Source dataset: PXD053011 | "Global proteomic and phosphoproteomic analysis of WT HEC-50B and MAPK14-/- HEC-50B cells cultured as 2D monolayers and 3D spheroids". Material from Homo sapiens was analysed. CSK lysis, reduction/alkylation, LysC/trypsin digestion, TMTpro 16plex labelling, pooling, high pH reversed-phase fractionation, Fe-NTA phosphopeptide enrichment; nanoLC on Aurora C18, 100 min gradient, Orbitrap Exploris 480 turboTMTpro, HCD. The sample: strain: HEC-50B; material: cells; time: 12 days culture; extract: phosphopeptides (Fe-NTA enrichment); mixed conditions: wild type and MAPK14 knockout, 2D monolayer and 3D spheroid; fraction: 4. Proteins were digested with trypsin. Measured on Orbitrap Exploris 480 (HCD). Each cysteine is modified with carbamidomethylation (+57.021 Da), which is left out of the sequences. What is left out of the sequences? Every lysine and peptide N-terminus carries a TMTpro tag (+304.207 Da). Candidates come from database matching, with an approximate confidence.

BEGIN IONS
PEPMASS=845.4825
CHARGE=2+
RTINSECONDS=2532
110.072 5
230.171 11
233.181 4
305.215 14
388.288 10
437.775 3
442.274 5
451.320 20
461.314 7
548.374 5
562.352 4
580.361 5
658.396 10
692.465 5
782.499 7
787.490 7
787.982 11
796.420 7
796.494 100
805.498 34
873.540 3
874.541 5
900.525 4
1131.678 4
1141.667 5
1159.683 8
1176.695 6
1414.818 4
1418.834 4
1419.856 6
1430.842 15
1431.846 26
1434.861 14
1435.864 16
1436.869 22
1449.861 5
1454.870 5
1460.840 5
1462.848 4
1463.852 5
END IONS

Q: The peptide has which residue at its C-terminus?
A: It is lysine (K).

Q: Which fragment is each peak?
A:
ion	m/z
y1 +K	451.320
y3 +LQ	692.465
b1 +R	461.314
y2-NH3	562.352
y7-H3PO4	1131.678
b3-H3PO4	658.396
b5-H3PO4	900.525
b7-H3PO4	1141.667
precursor-H3PO4(2+)	796.494
intact tag	305.215

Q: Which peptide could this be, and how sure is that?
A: RQS(ph)LELQK, 0.99

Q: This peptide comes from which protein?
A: Tyrosine-protein kinase BAZ1B (BAZ1B, Q9UIG0), residues 1340 to 1347.

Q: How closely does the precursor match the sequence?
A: The theoretical m/z is 845.4809, which gives an error of +1.9 ppm.

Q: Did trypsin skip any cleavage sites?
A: 1 in total, after R1.

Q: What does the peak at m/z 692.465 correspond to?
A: m/z 692.465 is assigned as y3, that is, the last 3 residues (LQK), charge 1+.